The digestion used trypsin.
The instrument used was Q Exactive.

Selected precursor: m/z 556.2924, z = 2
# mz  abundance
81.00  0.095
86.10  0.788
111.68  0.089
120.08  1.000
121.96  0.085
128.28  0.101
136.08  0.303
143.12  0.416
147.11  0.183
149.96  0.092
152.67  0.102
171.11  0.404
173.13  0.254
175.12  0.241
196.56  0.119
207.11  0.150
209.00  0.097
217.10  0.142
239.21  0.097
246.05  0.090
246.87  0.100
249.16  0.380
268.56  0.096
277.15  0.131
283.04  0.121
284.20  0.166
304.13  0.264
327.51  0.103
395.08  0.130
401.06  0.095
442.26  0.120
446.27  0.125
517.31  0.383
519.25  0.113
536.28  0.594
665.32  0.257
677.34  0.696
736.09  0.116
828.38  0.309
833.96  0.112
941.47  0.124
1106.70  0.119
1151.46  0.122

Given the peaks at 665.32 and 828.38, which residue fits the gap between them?
The interval measures 163.06 and matches tyrosine (Y), residue mass 163.06.

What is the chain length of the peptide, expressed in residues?
Residues: 9.

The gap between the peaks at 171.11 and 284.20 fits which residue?
Difference 113.09, in line with leucine or isoleucine (L/I) (residue mass 113.08).

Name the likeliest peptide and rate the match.
AVLYEPTYR - secure, 99%

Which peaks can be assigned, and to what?
y1 +R = 175.12 | y4 +PTY = 536.28 | y5 +E = 665.32 | y6 +Y = 828.38 | y7 +L = 941.47 | b2 +AV = 171.11 | b3 +L = 284.20 | y4-NH3 = 519.25 | a2 = 143.12 | imm L/I = 86.10 | imm Y = 136.08

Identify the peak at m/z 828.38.
Ion: y6. m/z: 828.38. Corresponds to the last 6 residues (YEPTYR), charge 1+.